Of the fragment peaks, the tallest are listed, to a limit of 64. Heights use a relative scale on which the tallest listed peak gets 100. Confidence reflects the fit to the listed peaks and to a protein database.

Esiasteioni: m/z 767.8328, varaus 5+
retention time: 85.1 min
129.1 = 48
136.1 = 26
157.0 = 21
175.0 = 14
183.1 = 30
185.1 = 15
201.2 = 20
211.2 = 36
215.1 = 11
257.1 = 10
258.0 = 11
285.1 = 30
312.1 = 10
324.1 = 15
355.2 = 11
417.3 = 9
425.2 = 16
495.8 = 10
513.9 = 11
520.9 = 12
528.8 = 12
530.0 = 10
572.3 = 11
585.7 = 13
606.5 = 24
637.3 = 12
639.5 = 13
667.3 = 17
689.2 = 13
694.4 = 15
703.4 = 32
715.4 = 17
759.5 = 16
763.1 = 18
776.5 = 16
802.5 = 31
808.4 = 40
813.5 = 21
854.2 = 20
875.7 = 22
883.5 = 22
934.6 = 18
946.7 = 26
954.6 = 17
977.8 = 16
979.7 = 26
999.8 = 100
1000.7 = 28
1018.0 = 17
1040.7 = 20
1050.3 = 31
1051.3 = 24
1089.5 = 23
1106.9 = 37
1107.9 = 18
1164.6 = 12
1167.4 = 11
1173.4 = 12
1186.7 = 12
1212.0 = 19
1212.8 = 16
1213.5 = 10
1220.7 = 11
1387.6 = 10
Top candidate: GAKPPSVEDGFQTVPLITPLEVNHLQLAAPEKVIVK
Certainty: 0.90
Formula: C176H288N44O51 | Precursor error: -0.5 ppm | Intensity explained: 27% | Bonds covered: 11 of 35 | Source protein: Neuronal vesicle trafficking-associated protein 2 (Nsg2, P47759) | Species: Mus musculus | Precursor neutral mass: 3834.128 Da | Stretches of unproven order: G1-K3, P4-V7, E8-Q12, T13-V14, P15-L16, P19-E21, V22-L27, A29-P30, E31-K36
Interpreted peaks: 257.1 b3, 637.3 b7, 715.4 y6, 808.4 y22^3+, 883.5 y8, 954.6 y9, 999.8 y18^2+, 1050.3 y19^2+, 1089.5 b21^2+, 1106.9 y20^2+, 1186.7 b23-18^2+, 1212.0 y22^2+, 1213.5 b12

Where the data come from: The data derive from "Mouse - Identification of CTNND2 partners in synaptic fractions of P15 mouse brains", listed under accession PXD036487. The sample was taken from Mus musculus. The sample: strain: Swiss; material: brain synaptic membrane fraction; time: postnatal day 15. Digestion was done with trypsin. MS instrument: Orbitrap Fusion | fragmentation: HCD. Fragment m/z values are accurate only to about 0.5.